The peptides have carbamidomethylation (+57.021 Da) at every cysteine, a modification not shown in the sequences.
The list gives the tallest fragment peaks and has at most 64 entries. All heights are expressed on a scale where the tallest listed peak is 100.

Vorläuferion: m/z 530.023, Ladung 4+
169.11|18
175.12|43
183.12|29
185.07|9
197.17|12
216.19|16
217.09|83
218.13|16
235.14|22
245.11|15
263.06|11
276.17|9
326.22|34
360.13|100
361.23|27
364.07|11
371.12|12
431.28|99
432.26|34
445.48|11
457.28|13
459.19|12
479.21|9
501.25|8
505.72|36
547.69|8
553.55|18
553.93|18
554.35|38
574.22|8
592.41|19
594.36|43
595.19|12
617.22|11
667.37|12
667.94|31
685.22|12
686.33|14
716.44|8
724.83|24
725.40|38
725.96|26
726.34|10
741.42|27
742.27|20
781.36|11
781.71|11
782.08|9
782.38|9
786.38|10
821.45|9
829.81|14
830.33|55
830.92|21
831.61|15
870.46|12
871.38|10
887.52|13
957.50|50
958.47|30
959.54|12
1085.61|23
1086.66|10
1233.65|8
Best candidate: VPFDPLDTFKSEFYAGKR
ID confidence: almost certain, 99%
Not ruled out: none
PTMs: none; Taxon: Mus musculus; Precursor neutral mass: 2116.063 Da
Interpreted peaks: y1 175.12, y3 360.13, y4 431.28, y4++ 216.19, y5 594.36, y6 741.42, y7 870.46, y8 957.50, y8++ 479.21, y9 1085.61, y11++ 667.37, y11+++ 445.48, y12++ 724.83, y13++ 781.71, y14++ 830.33, y14+++ 553.93, y15++ 887.52, b2 197.17, b4 459.19, b3-H2O 326.22, a2 169.11, y3 M+1 361.23, y4 M+1 432.26, y5 M+1 595.19, y8 M+1 958.47, y9 M+1 1086.66

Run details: Source organism: Mus musculus. Digested with trypsin. The fragment scans are low resolution (about ±0.5 m/z).